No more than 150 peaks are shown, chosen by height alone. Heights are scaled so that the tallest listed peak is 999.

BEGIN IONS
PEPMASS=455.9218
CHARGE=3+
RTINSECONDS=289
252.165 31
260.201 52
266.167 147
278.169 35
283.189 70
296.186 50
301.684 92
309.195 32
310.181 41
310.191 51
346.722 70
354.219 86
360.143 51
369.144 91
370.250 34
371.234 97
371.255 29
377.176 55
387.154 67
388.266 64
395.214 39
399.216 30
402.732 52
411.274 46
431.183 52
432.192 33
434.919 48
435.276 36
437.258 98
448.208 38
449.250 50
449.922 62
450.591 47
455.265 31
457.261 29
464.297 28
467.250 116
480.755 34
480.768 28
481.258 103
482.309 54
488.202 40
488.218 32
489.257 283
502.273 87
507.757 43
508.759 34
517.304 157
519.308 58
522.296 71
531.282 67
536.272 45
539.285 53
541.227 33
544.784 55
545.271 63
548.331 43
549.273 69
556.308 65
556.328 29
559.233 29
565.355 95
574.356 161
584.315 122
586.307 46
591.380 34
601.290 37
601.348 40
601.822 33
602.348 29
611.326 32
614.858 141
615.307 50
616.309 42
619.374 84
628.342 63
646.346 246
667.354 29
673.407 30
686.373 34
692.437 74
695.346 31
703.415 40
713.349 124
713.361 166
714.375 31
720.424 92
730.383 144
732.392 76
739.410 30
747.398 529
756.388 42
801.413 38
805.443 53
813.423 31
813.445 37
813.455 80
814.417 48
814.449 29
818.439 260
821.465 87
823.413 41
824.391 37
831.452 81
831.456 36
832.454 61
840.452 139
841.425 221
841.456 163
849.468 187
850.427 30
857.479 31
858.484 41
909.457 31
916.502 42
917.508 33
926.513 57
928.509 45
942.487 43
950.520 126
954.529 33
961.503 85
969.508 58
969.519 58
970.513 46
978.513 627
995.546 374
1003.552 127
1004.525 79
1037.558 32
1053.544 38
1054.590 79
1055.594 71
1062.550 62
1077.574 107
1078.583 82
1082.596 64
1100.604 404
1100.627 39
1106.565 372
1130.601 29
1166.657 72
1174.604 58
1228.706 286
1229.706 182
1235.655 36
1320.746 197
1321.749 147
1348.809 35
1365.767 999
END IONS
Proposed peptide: HKPK(+57.02)ATEEQLK
Conf.: 0.90
Runners-up: none close
Elemental formula: C59H100N18O19
Precursor mass error: +1.7 ppm
Share of listed intensity explained: 50%
Bond coverage: 9 of 10
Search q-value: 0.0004
From protein: Albumin (ALB, P02769)
Organism: Bos taurus
Residues whose order the peaks leave open: L10-K11
What each peak is:
260.20  y2+
266.17  b2+
310.19  b5++
354.22  internal PK(+57.02)A
360.14  internal TEE
369.14  internal EEQ-H2O
370.25  y3-H2O+
371.23  y3-NH3+
387.15  internal EEQ
388.27  y3+
411.27  internal KPK(+57.02)
431.18  internal ATEE
449.92  p-H2O+++
455.27  internal PK(+57.02)AT
480.76  b8-H2O++
488.20  internal TEEQ
502.27  y8++
517.30  y4+
544.78  b9-H2O++
545.27  b9-NH3++
548.33  b4+
584.32  internal PK(+57.02)ATE
591.38  a5+
601.82  b10-NH3++
614.86  y10++
619.37  b5+
628.34  y5-H2O+
646.35  y5+
720.42  b6+
747.40  y6+
801.41  y7-NH3+
818.44  y7+
831.45  b7-H2O+
832.45  b7-H2O+ iso1
849.47  b7+
950.52  a8+
978.51  b8+
1003.55  y8+
1078.58  a9+
1082.60  y9-H2O+
1100.60  y9+
1106.57  b9+
1228.71  y10+
1229.71  y10+ iso1
1365.77  p+

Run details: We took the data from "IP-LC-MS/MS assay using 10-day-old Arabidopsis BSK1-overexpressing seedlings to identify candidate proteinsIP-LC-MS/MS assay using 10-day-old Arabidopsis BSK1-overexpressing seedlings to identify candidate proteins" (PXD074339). Organism of origin: Arabidopsis thaliana. Recorded for this sample: material: seedlings; time: 10 days; extract: anti-GFP immunoprecipitation. Protein cleavage by trypsin. MS2 spectra: CID, acquired on timsTOF Pro.